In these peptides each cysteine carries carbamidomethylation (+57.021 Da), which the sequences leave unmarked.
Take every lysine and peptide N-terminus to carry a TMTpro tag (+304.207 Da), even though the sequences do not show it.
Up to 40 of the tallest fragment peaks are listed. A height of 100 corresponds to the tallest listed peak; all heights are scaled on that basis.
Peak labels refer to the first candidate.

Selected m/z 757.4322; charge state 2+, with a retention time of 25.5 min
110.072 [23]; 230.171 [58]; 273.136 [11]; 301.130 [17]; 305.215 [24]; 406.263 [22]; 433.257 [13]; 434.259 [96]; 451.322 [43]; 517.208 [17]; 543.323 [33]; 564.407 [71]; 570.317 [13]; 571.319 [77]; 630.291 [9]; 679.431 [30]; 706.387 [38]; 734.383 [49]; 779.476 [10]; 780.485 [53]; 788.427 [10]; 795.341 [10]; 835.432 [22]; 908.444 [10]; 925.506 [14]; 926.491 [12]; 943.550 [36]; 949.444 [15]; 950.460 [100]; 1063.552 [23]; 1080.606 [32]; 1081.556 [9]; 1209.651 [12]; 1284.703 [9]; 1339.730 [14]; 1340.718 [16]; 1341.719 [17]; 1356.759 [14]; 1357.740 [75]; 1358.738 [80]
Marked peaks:
451.32,y1 +K
564.41,y2 +L
679.43,y3 +D
780.49,y4 +T
943.55,y5 +Y
1080.61,y6 +H
434.26,b1 +E
571.32,b2 +H
734.38,b3 +Y
835.43,b4 +T
950.46,b5 +D
1063.55,b6 +L
406.26,a1
543.32,a2
706.39,a3
273.14,internal HY-CO
301.13,internal HY
517.21,internal HYTD
110.07,H immonium
305.22,intact tag
Peptide matches:
1. EHYTDLK | 99%
PTMs: only the fixed ones
Formula: C56[13C]14H110N12[15N]4O20
Calculated mass: 1512.8433 Da
Error: +4.3 ppm
Backbone bonds with an ion: 6 of 6
Precursor neutral mass: 1512.850 Da
Order taken from the database: none

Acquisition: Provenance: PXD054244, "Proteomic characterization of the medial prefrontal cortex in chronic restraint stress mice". Sample source (organism): Mus musculus. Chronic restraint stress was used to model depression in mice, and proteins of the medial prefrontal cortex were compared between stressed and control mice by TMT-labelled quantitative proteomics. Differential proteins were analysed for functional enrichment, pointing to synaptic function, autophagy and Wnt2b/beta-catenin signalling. Experimental condition: material: medial prefrontal cortex. enzyme=trypsin. Instrument = Orbitrap Fusion Lumos.